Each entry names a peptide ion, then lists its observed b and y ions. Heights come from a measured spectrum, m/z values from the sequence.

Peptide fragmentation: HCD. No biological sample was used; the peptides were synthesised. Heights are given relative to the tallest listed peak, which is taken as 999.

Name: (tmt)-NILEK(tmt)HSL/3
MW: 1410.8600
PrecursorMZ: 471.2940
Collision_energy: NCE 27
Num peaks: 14
110.071 190 imm. H
132.102 30 y(1)
219.134 150 y(2)
344.213 10 b(1)
356.193 120 y(3)
357.229 70 y(4) 2+
421.750 20 y(5) 2+
457.297 110 b(2)
528.845 999 b(5) 2+
570.381 60 b(3)
597.374 300 b(6) 2+
699.424 90 b(4)
713.451 20 y(4)
842.493 30 y(5)

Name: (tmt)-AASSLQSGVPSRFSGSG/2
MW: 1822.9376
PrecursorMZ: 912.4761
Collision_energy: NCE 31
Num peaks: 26
163.071 30 y(2)
301.207 659 b(1)
372.244 559 b(2)
454.193 50 y(5)
459.276 370 b(3)
546.308 400 b(4)
610.294 80 y(6)
659.393 410 b(5)
685.883 340 b(12) 2+
697.326 40 y(7)
787.451 430 b(6)
794.379 959 y(8)
802.933 180 b(14) 2+
831.444 120 b(15) 2+
874.483 260 b(7)
874.960 250 b(16) 2+
893.448 90 y(9)
931.505 440 b(8)
950.469 290 y(10)
1030.573 999 b(9)
1037.501 330 y(11)
1165.560 320 y(12)
1278.644 130 y(13)
1365.676 200 y(14)
1452.708 250 y(15)
1523.745 310 y(16)

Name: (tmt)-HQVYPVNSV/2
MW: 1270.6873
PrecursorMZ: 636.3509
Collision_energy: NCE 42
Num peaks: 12
118.086 50 y(1)
205.118 160 y(2)
319.161 30 y(3)
367.229 490 b(1)
379.213 140 b(4) 2+
427.740 30 b(5) 2+
495.288 999 b(2)
515.282 30 y(5)
594.356 809 b(3)
757.419 470 b(4)
854.472 20 b(5)
953.541 20 b(6)

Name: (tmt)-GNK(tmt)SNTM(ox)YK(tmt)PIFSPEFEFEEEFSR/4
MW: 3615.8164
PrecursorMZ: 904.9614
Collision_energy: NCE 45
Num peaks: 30
175.119 999 y(1)
262.151 290 y(2)
287.192 260 b(1)
379.750 140 b(3) 2+
401.235 230 b(2)
409.219 699 y(3)
423.266 190 b(4) 2+
480.287 549 b(5) 2+
530.811 619 b(6) 2+
538.262 709 y(4)
576.662 60 b(9) 3+
646.708 70 b(11) 3+
667.305 869 y(5)
685.861 40 b(8) 2+
724.741 50 b(13) 3+
758.492 160 b(3)
796.347 380 y(6)
800.106 40 b(15) 3+
864.490 70 b(9) 2+
943.416 939 y(7)
945.433 90 y(15) 2+
959.567 290 b(5)
1060.615 230 b(6)
1072.458 380 y(8)
1219.527 639 y(9)
1348.569 190 y(10)
1445.622 519 y(11)
1532.654 200 y(12)
1679.722 120 y(13)
1889.859 120 y(15)

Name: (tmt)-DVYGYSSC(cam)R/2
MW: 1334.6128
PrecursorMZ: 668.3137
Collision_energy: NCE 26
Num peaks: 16
175.119 599 y(1)
335.150 70 y(2)
345.197 999 b(1)
422.182 80 y(3)
444.266 699 b(2)
509.214 120 y(4)
607.329 480 b(3)
664.350 210 b(4)
672.277 100 y(5)
729.298 430 y(6)
827.414 509 b(5)
892.362 699 y(7)
914.446 390 b(6)
991.430 689 y(8)
1001.478 320 b(7)
1161.508 290 b(8)

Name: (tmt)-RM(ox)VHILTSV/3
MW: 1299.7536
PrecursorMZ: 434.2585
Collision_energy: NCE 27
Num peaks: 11
118.086 350 y(1)
205.118 549 y(2)
306.166 70 y(3)
385.221 639 b(4) 2+
419.250 20 y(4)
441.763 929 b(5) 2+
498.305 999 b(6) 2+
532.334 10 y(5)
548.829 639 b(7) 2+
592.345 480 b(8) 2+
769.434 30 b(4)